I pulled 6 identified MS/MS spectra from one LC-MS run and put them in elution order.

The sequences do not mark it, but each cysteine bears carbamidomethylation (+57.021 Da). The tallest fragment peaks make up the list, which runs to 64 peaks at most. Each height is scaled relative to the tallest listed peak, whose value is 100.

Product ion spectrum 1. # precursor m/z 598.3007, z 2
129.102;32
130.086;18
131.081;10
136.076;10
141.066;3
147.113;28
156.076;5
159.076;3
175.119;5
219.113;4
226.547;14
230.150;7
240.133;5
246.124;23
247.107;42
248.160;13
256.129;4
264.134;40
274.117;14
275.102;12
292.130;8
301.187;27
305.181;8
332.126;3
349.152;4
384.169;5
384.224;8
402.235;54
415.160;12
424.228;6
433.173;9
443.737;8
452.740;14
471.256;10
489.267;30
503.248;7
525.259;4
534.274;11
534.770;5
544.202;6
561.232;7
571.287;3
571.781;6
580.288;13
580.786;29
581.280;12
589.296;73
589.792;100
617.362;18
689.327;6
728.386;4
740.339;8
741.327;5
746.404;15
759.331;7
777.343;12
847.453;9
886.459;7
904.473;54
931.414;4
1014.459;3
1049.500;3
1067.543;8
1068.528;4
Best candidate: QYGTEKSPGTK
Probability: 99%
Bond coverage: 10 of 10 | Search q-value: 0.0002 | Source protein: NADH:ubiquinone oxidoreductase, NADH-binding (51 kD) subunit (Ferpe_1118, H9UCH6) | Position in protein: 344-354 | Residues whose order the peaks leave open: none
Matched peaks:
589.792  precursor-NH3++
589.296  precursor-H2O++
904.473  y_9
402.235  y_4
264.134  a_2
129.102  y_1-H2O
489.267  y_5
147.113  y_1
130.086  y_1-NH3
617.362  y_6
746.404  y_7
274.117  b_2-H2O
452.740  y_9++
248.160  y_2
275.102  b_2-NH3
777.343  b_7-NH3
534.274  y_10++
136.076  Imm-Y
131.081  internal-GT-CO
471.256  y_5-H2O
847.453  y_8
433.173  b_4-NH3
443.737  y_9-H2O++
384.224  y_4-H2O
305.181  y_3
1067.543  y_10
292.130  b_2
886.459  y_9-H2O
230.150  y_2-H2O
561.232  b_5-H2O
424.228  y_8++
689.327  b_6-H2O
256.129  internal-PGT
728.386  y_7-H2O
349.152  b_3
931.414  b_9-NH3
159.076  internal-GT
141.066  internal-GT-H2O
1049.500  b_10
332.126  b_3-NH3

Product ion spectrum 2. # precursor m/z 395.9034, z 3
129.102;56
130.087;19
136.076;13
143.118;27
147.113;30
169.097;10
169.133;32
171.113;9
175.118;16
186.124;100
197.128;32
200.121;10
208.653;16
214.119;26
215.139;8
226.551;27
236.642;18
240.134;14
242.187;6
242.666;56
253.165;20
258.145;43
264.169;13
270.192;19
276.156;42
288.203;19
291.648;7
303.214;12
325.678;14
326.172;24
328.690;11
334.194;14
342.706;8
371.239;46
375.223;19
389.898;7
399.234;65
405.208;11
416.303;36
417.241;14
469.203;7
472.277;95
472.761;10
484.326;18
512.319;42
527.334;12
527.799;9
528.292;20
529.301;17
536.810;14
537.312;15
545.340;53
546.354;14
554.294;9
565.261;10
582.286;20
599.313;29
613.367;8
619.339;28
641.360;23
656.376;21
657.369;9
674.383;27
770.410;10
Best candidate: IREIEELRK
Probability: 99%
Bond coverage: 8 of 8 | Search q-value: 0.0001 | Source protein: Lysine--tRNA ligase (lysS, H9UDF1) | Position in protein: 10-18 | Residues whose order the peaks leave open: none
Matched peaks:
399.234  b_3
129.102  y_1-H2O
545.340  y_4
371.239  a_3
512.319  b_4
147.113  y_1
674.383  y_5
641.360  b_5
656.376  y_5-H2O
253.165  b_2-NH3
528.292  y_8-NH3++
130.087  y_1-NH3
270.192  b_2
484.326  a_4
208.653  y_3++
537.312  y_8++ isotope
536.810  y_8++
264.169  y_4-H2O++
303.214  y_2
527.334  y_4-H2O
328.690  y_5-H2O++
200.121  b_3++
770.410  b_6
527.799  y_8-H2O++
613.367  a_5
389.898  precursor-H2O+++

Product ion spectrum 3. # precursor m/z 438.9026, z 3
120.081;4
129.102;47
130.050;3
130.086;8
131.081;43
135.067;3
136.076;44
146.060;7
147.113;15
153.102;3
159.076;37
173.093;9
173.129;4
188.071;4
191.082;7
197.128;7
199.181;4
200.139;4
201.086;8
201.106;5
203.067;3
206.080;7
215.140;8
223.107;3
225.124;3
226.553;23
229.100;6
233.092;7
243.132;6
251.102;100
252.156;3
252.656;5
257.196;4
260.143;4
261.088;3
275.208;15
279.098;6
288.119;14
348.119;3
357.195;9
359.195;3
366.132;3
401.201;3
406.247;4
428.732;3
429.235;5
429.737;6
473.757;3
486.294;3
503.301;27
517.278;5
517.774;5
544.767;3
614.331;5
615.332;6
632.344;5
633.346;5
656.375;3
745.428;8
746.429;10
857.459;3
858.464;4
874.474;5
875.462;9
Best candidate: ILSDETYFAKK
Probability: 99%
Bond coverage: 5 of 10 | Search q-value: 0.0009 | Source protein: DUF4899 domain-containing protein (Ferpe_0066, H9U9N5) | Position in protein: 264-274 | Residues whose order the peaks leave open: S3-D4, E5-T6, Y7-A9
Matched peaks:
129.102  y_1-H2O
136.076  Imm-Y
275.208  y_2
147.113  y_1
130.086  y_1-NH3
429.235  b_4
199.181  a_2
257.196  y_2-H2O
120.081  Imm-F
544.767  y_9++
656.375  y_5
Probable second peptide in the scan: DYSAELEPMKK/3 at m/z 437.55, with b_2 279.098, b_3 366.132, y_3 406.247, y_4 503.301, y_5 632.344, y_6 745.428, y_7 874.474

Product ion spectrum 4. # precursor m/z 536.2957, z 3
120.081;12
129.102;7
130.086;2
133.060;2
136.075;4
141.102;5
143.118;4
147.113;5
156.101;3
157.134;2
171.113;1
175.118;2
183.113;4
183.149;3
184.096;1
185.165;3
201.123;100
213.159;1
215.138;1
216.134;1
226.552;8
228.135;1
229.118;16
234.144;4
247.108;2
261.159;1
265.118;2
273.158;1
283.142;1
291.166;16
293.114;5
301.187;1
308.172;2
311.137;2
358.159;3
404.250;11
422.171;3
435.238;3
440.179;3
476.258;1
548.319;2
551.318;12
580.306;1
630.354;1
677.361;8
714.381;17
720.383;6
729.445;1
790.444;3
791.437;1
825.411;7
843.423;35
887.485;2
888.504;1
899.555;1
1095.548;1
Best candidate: IGHPAPFPIELPYR
Probability: 90%
Bond coverage: 9 of 13 | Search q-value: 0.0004 | Source protein: Methyltransferase (Ferpe_1738, H9UE48) | Position in protein: 242-255 | Residues whose order the peaks leave open: I1-G2, P4-A5, P6-F7, P12-Y13
Matched peaks:
120.081  Imm-F
677.361  y_5
720.383  b_7
143.118  a_2
136.075  Imm-Y
435.238  y_3
790.444  y_6
175.118  y_1
548.319  y_4
308.172  b_3
476.258  b_5
171.113  b_2
Probable second peptide in the scan: DIEYFLGSK/2 at m/z 536.27, with y_1 147.113, b_2 229.118, y_2 234.144, y_3 291.166, b_3 358.159, y_4 404.250, y_5 551.318, y_6 714.381, y_7 843.423

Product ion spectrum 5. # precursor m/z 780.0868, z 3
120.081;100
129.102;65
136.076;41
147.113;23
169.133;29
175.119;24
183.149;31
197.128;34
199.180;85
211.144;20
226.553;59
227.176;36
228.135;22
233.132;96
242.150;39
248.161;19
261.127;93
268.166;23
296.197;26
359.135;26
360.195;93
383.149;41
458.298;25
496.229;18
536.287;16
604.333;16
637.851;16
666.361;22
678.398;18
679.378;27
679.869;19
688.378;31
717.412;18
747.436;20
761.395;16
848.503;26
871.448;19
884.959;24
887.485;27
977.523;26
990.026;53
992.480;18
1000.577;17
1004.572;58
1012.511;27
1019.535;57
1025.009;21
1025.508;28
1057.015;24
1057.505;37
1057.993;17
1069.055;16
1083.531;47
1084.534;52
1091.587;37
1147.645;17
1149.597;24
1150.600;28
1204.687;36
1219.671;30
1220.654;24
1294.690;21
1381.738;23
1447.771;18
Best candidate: M(ox)IVPLGSTAASFFLGKDEPITK
Probability: 99%
Bond coverage: 10 of 21 | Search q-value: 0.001 | Source protein: Type-4 uracil-DNA glycosylase (Ferpe_0382, H9UAH9) | Position in protein: 119-140 | Residues whose order the peaks leave open: M1-I2, P4-L5, G6-A10, S11-F12, G15-E18, P19-I20
Matched peaks:
120.081  Imm-F
233.132  a_2
360.195  b_3
261.127  b_2
129.102  y_1-H2O
990.026  y_19++
197.128  b_2-CH4SO
887.485  y_8
296.197  b_3-CH4SO
458.298  y_4
884.959  y_17++
147.113  y_1
268.166  internal-PLG
1381.738  y_12
248.161  y_2
1147.645  y_10
1000.577  y_9

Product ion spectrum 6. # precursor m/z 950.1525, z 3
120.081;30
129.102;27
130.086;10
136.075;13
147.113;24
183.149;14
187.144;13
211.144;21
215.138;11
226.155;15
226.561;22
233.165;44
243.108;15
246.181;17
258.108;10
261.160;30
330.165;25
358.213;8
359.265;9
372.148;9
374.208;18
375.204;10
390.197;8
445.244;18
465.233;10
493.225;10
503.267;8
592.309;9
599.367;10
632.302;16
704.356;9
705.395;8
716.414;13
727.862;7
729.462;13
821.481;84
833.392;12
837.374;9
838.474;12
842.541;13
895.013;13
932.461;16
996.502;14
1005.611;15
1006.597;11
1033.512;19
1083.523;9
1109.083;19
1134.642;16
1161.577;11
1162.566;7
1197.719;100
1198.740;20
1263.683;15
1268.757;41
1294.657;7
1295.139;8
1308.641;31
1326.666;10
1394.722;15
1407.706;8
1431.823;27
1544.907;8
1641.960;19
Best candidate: IFNQEPKPEDKQMEEYIEQLLVK
Probability: 99%
Bond coverage: 14 of 22 | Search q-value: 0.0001 | Source protein: sucrose-phosphate synthase (Ferpe_0508, H9UAV3) | Position in protein: 231-253 | Residues whose order the peaks leave open: I1-F2, P6-K7, P8-K11, I17-L20
Matched peaks:
233.165  a_2
1308.641  b_11-H2O
261.160  b_2
120.081  Imm-F
129.102  y_1-H2O
147.113  y_1
1109.083  y_18++
246.181  y_2
632.302  b_5
1134.642  y_9
1394.722  y_11
1263.683  y_10
1005.611  y_8
996.502  y_16++
136.075  Imm-Y
842.541  y_7
130.086  y_1-NH3
375.204  b_3
1326.666  b_11
359.265  y_3
372.148  internal-NQE
503.267  b_4
727.862  b_12++
1294.657  y_21++
Probable second peptide in the scan: TLDYVFQTVESNINEK/2 at m/z 950.47, with b_2 215.138, b_3 330.165, y_3 390.197, b_4 493.225, y_6 704.356, y_9 1033.512, y_10 1161.577, y_12 1407.706

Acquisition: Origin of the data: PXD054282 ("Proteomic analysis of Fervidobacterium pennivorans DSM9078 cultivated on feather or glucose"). Biological source: Fervidobacterium pennivorans DSM 9078. Experimental condition: strain: DSM 9078; genome: CP003260. Digestion enzyme: trypsin. Analysis was carried out on Orbitrap Exploris 480.